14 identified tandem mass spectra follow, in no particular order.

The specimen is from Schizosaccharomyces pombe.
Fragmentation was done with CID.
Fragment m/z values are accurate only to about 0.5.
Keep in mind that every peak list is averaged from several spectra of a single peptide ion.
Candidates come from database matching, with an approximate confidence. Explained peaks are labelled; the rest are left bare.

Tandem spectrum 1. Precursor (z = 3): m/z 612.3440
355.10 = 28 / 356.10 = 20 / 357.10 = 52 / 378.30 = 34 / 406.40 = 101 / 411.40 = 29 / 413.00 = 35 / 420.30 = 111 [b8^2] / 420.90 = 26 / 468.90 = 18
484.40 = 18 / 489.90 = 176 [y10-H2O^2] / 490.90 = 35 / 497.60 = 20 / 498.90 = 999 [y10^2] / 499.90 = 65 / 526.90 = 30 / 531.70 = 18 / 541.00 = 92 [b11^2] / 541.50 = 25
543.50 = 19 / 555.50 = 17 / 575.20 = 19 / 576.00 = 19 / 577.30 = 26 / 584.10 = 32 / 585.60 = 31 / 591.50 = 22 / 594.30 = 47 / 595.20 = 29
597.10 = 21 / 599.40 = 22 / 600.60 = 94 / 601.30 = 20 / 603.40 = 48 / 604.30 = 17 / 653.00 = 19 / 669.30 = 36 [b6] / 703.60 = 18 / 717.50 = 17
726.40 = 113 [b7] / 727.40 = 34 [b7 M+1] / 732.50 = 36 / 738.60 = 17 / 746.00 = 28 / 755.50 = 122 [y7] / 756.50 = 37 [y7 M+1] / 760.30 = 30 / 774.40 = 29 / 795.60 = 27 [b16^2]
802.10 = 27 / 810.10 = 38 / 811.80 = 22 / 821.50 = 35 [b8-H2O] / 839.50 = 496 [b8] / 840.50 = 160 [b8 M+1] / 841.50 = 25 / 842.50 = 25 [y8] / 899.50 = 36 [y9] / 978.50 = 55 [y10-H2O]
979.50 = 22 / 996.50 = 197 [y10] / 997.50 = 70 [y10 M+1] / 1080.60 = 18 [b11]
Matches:
* LHSFAIGLPGSPDLLAAR (prob. 99%)
Bonds covered: 7 of 17

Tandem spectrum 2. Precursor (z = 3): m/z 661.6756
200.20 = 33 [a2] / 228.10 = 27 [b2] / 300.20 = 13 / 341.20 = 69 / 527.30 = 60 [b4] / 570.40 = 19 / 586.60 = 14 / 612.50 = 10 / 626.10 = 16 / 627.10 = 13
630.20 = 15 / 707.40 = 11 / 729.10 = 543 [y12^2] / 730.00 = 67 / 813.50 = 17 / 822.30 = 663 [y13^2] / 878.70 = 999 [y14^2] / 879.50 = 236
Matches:
* NILWPTFHYQIPDNPK (prob. 90%)
Bonds covered: 3 of 15

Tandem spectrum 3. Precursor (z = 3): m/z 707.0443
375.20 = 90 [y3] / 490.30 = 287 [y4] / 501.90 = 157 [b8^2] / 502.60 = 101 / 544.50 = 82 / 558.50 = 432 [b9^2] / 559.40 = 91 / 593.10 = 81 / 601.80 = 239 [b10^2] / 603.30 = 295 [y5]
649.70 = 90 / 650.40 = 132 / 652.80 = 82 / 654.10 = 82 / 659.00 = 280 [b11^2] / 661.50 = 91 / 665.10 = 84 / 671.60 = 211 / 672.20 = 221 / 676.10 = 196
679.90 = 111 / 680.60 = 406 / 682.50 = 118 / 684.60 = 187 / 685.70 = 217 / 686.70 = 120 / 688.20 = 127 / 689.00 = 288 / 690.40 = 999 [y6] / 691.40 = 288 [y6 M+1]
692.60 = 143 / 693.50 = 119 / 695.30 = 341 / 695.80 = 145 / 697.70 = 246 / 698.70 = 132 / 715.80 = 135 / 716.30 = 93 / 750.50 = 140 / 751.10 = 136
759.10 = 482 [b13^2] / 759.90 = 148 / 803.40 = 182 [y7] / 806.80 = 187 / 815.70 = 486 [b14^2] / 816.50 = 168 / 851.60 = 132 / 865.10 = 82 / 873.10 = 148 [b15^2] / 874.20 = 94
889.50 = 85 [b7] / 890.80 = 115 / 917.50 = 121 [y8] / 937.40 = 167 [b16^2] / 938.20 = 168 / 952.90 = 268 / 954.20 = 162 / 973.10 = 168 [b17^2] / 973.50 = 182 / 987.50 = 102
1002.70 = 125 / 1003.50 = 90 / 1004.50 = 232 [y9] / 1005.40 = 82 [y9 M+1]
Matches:
* LFRPPYDIISNLSLDEAR (prob. 99%)
Bonds covered: 11 of 17

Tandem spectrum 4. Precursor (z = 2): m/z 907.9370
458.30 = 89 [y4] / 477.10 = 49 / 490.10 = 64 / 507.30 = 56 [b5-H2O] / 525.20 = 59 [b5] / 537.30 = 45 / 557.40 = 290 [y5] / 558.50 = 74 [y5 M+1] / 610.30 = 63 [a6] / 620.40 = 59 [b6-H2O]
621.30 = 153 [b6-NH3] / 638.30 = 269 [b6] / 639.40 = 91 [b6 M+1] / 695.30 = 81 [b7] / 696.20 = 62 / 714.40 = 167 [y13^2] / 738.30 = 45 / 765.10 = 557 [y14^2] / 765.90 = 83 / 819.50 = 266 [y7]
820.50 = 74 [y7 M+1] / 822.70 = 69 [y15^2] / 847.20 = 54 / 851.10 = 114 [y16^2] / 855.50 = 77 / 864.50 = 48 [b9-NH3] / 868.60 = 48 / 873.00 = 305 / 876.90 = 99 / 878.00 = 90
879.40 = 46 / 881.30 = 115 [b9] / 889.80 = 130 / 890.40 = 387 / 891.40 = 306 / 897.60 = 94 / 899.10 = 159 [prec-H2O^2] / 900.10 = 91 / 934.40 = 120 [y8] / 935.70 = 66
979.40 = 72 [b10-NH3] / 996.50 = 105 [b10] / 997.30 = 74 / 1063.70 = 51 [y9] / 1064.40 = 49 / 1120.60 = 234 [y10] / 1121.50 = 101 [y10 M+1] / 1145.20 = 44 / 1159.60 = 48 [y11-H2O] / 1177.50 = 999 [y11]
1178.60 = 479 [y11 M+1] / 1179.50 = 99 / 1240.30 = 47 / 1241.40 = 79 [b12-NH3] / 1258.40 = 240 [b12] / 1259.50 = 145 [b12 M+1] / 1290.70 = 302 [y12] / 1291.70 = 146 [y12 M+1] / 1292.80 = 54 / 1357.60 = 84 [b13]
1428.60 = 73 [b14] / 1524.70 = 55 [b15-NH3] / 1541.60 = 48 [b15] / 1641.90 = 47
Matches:
* NGDTHLGGEDFDVALVR (prob. 99%)
Bonds covered: 14 of 16

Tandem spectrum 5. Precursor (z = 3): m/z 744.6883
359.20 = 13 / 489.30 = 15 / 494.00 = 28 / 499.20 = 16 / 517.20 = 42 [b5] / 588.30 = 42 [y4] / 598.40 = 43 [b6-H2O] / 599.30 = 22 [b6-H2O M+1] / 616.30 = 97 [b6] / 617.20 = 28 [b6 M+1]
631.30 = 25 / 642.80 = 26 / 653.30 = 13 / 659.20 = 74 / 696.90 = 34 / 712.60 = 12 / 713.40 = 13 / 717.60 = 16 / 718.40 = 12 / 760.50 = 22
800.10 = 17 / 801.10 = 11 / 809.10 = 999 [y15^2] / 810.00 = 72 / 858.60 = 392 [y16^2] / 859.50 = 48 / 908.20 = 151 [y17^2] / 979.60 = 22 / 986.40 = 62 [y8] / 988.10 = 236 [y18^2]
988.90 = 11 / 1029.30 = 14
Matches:
* SGIC[Carbamidomethyl]VVPGSGFGQPEGDYHIR (prob. 90%)
Bonds covered: 6 of 20

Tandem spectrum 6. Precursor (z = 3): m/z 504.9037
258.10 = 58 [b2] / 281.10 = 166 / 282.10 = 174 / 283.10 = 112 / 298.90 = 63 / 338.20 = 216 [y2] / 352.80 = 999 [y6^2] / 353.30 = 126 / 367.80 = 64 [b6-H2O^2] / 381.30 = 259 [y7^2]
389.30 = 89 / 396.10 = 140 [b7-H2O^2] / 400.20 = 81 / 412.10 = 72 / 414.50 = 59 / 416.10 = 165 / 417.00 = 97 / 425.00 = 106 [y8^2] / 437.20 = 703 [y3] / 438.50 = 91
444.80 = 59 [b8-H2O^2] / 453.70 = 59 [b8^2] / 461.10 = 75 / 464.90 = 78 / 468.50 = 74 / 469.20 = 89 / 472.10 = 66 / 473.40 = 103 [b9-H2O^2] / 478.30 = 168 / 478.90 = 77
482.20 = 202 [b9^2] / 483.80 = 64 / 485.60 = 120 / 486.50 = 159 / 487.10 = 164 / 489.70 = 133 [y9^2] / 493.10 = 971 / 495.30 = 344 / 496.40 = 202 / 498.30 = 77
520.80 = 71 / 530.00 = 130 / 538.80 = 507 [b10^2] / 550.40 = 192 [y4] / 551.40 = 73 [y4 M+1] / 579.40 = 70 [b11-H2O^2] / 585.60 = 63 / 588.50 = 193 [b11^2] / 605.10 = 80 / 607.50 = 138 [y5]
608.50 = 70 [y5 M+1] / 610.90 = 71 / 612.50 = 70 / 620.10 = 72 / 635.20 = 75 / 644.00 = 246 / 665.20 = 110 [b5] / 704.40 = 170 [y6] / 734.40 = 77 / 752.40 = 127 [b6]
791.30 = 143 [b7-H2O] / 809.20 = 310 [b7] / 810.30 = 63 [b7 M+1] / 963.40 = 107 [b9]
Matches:
* QEYDESGPGIVYR (prob. 99%)
Bonds covered: 9 of 12

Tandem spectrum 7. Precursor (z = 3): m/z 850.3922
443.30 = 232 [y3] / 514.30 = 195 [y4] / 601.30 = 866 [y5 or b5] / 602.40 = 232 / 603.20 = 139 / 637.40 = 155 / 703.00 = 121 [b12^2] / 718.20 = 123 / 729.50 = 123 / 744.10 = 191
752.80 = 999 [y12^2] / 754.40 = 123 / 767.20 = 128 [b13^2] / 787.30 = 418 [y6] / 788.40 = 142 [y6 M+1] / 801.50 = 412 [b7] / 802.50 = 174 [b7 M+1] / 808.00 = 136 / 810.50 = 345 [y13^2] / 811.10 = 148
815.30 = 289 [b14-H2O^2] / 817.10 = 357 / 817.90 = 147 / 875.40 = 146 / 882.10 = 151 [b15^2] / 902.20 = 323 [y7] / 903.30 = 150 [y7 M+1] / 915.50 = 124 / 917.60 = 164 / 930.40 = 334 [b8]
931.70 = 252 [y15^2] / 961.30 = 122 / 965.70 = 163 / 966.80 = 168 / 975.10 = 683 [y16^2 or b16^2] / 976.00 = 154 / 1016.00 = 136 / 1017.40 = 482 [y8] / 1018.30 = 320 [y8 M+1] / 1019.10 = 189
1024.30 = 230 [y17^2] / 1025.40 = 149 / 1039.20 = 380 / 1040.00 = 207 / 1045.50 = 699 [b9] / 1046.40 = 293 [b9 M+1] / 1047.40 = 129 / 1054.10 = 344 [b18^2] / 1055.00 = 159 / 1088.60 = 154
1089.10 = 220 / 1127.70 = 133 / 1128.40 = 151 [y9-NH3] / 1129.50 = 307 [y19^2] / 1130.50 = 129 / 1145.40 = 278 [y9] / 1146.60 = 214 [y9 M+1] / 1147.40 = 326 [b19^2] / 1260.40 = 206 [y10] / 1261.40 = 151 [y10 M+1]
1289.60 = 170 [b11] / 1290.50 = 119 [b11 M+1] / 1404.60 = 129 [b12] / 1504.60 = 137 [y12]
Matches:
* KYPIVSIEDPFDQDDWSAWTH (prob. 99%)
Bonds covered: 14 of 20

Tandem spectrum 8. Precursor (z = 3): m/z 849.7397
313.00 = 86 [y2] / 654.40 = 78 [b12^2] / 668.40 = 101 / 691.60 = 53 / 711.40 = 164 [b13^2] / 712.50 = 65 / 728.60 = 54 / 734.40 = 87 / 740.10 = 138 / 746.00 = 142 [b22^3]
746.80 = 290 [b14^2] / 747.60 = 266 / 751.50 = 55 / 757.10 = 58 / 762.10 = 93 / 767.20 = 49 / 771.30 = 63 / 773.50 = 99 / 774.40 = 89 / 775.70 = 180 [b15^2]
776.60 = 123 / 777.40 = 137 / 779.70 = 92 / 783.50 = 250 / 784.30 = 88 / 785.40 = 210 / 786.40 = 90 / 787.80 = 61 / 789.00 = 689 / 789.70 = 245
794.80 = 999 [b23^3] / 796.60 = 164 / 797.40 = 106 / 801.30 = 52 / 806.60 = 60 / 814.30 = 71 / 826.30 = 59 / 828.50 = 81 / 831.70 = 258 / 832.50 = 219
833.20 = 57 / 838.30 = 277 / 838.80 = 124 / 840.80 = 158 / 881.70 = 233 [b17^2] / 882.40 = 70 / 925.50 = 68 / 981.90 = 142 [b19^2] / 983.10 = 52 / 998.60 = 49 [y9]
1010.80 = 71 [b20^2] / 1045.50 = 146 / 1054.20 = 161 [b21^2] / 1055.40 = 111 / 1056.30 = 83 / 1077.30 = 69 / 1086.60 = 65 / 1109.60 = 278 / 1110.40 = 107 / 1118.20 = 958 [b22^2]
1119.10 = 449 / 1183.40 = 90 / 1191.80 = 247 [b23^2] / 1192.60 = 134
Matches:
* LSHQRPGLLSM[Oxidation]ANAGPDSNGSQFF (prob. 90%)
Bonds covered: 10 of 23

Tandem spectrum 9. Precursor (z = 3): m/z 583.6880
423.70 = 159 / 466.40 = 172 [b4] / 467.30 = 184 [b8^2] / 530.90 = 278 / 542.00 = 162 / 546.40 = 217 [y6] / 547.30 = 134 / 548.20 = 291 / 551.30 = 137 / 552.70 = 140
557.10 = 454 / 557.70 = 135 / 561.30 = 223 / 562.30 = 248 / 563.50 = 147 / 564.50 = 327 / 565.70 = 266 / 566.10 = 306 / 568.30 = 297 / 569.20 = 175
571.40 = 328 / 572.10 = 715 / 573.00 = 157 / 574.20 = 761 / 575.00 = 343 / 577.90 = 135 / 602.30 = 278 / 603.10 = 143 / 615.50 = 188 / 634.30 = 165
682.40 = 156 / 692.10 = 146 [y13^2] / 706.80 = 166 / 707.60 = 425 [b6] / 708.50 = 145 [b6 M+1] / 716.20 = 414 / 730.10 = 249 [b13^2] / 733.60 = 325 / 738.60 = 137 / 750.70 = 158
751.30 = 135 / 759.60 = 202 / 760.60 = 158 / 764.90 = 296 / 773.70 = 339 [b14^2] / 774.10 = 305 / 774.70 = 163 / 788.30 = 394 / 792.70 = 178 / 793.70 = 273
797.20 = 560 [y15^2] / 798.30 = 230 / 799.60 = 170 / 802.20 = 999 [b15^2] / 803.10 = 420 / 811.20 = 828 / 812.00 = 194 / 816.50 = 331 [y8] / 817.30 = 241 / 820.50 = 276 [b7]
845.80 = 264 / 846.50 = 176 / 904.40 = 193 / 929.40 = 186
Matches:
* RPLVLQLINRPSASGK (prob. 99%)
Bonds covered: 10 of 15

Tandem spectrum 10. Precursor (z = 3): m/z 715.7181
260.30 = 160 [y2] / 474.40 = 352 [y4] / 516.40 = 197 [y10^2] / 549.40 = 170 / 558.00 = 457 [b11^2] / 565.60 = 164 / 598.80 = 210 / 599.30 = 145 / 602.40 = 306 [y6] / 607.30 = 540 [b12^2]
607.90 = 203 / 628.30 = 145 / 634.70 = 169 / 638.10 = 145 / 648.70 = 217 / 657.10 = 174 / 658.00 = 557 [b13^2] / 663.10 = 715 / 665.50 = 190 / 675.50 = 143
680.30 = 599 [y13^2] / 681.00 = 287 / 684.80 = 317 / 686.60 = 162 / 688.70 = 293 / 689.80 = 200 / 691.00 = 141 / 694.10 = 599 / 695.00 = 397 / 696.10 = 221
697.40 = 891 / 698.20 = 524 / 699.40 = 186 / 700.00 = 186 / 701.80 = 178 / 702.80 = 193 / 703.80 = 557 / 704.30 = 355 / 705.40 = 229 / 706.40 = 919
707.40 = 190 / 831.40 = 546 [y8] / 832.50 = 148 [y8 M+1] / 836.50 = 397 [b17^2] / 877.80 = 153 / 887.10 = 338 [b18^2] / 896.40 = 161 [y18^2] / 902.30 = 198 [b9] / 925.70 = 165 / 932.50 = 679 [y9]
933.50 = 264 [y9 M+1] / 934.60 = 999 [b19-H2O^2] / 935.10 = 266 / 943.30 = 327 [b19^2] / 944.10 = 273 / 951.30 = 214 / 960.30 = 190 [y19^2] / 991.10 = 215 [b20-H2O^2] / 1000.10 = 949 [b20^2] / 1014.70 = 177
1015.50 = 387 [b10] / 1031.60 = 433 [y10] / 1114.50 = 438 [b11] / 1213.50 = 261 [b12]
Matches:
* ILQSNSSGDIVVTNDGATILK (prob. 99%)
Bonds covered: 13 of 20

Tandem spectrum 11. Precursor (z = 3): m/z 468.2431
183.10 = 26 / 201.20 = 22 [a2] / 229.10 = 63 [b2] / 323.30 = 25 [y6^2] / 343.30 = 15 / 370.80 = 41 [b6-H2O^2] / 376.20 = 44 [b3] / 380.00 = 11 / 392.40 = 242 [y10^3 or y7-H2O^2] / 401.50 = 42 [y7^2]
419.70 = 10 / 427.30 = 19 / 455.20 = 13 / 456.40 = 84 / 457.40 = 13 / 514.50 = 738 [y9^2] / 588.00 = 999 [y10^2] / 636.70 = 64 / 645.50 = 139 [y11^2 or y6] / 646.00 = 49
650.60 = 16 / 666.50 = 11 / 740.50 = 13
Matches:
* LDFPERPGALC[Carbamidomethyl]K (prob. 90%)
Bonds covered: 4 of 11

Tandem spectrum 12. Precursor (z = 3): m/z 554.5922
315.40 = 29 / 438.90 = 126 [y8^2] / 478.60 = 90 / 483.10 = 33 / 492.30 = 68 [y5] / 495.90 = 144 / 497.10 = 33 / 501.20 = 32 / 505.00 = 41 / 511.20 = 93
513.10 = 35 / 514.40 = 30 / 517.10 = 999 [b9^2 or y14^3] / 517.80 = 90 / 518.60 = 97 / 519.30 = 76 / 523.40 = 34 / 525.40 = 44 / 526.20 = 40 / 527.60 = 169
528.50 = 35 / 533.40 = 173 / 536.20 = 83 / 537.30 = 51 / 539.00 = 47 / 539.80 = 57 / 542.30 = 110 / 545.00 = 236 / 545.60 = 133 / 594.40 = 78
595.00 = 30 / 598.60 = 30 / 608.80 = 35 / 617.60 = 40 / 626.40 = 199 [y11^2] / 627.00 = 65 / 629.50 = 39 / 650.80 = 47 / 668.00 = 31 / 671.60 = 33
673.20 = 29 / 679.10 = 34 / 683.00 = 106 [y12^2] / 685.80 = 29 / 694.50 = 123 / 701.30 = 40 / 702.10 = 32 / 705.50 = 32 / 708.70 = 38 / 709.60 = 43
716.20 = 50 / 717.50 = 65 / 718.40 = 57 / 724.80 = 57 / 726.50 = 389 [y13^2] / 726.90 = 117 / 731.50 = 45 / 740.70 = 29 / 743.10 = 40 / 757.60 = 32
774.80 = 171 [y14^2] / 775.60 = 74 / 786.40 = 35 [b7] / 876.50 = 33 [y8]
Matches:
* LPSIM[Oxidation]IDC[Carbamidomethyl]SHGNSSK (prob. 99%)
Bonds covered: 6 of 14

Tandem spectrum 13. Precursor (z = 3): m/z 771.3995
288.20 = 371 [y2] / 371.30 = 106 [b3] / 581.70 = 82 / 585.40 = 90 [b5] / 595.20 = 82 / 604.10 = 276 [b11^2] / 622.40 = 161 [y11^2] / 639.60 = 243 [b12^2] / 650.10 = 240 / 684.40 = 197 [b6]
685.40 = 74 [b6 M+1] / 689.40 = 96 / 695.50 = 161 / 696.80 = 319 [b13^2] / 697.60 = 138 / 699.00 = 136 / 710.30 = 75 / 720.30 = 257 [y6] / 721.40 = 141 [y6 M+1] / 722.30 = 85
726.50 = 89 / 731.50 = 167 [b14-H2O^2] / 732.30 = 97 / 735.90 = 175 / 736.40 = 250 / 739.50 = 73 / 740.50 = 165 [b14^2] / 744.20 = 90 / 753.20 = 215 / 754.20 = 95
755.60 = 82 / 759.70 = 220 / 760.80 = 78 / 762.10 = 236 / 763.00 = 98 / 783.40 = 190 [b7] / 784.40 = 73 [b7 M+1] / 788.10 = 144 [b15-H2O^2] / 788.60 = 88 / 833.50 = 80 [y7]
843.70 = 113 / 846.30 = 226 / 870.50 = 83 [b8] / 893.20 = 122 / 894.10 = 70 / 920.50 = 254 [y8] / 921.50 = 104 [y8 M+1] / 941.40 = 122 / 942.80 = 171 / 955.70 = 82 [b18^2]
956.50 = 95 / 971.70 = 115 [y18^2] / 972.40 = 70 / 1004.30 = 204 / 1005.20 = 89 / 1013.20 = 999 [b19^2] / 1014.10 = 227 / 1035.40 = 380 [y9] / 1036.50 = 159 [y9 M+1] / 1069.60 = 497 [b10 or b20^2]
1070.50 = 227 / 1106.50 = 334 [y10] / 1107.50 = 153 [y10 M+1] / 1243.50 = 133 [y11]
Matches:
* RVDTIVVSAQHADSISTEDLR (prob. 99%)
Bonds covered: 13 of 20

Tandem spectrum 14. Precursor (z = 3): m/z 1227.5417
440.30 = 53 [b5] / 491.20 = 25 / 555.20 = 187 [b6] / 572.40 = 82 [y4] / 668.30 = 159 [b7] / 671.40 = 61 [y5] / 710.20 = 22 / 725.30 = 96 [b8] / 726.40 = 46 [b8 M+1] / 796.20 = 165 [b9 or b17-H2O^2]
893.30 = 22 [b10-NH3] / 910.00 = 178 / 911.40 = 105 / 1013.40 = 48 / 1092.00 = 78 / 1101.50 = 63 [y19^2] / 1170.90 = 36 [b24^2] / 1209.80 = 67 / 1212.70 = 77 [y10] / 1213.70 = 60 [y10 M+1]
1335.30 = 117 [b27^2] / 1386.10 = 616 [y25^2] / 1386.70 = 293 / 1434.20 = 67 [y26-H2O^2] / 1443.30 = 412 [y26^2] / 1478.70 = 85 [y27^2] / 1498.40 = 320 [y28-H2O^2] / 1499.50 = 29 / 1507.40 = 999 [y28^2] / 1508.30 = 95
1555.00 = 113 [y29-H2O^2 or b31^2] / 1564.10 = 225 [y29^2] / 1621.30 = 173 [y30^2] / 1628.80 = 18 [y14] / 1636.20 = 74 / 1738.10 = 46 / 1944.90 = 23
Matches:
* Q[Gln->pyro-Glu]GGDVDIGANPSAEDAEENAEEGTETVNNLVYSFR (prob. 90%)
Bonds covered: 13 of 34